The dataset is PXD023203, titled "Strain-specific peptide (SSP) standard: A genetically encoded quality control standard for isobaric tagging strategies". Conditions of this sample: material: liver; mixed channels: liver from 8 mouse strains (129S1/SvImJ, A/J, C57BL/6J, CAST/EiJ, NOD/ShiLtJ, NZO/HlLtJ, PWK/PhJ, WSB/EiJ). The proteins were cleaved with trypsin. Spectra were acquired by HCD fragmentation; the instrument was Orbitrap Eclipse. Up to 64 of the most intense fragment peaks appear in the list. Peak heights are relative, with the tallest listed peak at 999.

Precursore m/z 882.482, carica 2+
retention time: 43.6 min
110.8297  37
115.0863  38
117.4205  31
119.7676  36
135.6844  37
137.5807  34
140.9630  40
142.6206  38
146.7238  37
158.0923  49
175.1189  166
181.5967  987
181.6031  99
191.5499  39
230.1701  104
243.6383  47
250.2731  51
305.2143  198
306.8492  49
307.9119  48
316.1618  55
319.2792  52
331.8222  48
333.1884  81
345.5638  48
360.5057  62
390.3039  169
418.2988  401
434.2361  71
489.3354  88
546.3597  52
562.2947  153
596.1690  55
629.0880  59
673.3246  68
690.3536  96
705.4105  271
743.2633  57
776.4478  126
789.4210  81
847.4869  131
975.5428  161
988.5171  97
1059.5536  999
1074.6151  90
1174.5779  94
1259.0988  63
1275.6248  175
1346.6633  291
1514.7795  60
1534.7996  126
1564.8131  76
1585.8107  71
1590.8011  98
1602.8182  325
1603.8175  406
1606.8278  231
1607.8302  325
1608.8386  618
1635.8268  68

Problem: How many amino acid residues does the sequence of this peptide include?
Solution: Number of residues: 15.

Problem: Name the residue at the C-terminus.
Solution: Arginine, i.e. R.

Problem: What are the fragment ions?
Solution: 175.1189 -> y1 +R, 333.1884 -> y3 +GT, 434.2361 -> y4 +T, 562.2947 -> y6 +GA, 690.3536 -> y7 +Q, 789.4210 -> y8 +V, 988.5171 -> y10 +AQ, 1059.5536 -> y11 +A, 1174.5779 -> y12 +D, 1275.6248 -> y13 +T, 1346.6633 -> y14 +A, 418.2988 -> b1 +[TMTpro]-L, 489.3354 -> b2 +A, 705.4105 -> b4 +TD, 776.4478 -> b5 +A, 847.4869 -> b6 +A, 975.5428 -> b7 +Q, 1074.6151 -> b8 +V, 158.0923 -> y1-NH3, 316.1618 -> y3-NH3, 673.3246 -> y7-NH3, 390.3039 -> a1, 305.2143 -> whole tag

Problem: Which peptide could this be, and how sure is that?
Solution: [TMTpro]-LATDAAQVQGATGTR (0.99)

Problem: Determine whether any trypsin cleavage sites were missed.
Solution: Zero.

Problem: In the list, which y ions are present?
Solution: y1, y3, y4, y6, y7, y8, y10, y11, y12, y13 and y14.

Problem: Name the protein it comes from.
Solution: Phosphatidylcholine translocator ABCB4 (Abcb4, P21440), residues 814 to 828.

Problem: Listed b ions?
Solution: b1, b2, b4, b5, b6, b7 and b8.